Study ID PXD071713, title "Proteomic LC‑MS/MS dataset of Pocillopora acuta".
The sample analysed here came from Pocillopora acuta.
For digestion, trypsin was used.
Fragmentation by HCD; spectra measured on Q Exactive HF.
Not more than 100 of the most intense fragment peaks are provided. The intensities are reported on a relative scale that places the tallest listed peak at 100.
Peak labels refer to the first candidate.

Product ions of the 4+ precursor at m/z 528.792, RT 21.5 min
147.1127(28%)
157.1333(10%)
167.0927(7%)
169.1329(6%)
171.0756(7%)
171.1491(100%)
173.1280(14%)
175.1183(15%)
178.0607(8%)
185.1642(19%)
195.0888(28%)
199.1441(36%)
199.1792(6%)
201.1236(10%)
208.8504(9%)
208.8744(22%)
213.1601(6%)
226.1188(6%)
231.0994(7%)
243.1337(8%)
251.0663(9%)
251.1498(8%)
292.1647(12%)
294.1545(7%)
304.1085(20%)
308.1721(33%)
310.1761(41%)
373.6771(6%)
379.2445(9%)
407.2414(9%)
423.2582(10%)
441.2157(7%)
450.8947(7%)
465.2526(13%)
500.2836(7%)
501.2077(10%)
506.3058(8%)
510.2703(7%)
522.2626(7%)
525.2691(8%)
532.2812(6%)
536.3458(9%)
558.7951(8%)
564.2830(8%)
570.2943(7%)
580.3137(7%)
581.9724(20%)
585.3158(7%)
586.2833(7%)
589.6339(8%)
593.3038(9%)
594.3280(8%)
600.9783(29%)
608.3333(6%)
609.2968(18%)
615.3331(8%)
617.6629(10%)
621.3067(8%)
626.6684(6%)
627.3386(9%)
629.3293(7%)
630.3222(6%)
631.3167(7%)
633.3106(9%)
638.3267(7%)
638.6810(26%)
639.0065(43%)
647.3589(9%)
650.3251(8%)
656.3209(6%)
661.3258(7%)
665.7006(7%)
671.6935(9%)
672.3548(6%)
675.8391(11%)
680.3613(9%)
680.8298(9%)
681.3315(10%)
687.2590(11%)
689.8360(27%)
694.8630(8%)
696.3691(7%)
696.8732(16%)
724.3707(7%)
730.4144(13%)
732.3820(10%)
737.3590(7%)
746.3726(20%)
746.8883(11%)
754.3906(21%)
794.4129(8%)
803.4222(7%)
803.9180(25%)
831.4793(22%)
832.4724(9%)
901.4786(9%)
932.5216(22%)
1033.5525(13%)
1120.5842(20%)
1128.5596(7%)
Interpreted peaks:
147.1127,y(1)
171.1491,a(2)
199.1441,b(2)
292.1647,y(2)-H2O
294.1545,int(GHV)
308.1721,int(IGH)
310.1761,y(2)
407.2414,y(7)-H2O++
423.2582,y(3)
506.3058,b(5)
536.3458,y(4)
581.9724,y(16)+++
600.9783,y(17)+++
638.6810,y(18)+++
671.6935,y(19)+++
696.8732,y(13)++
730.4144,y(6)
754.3906,y(14)++
803.9180,y(15)++
831.4793,y(7)
932.5216,y(8)
1033.5525,y(9)
1120.5842,y(10)
First choice: VVIGHVDSGKSTTTGHLIYK (near certain, 99%)
Modifications: none | Formula: C94H154N26O29 | Share of listed intensity explained: 41% | Cleavages seen: 16 of 19 | Measured neutral mass: 2111.139 Da | Residues whose order the peaks leave open: S8-K10, G15-H16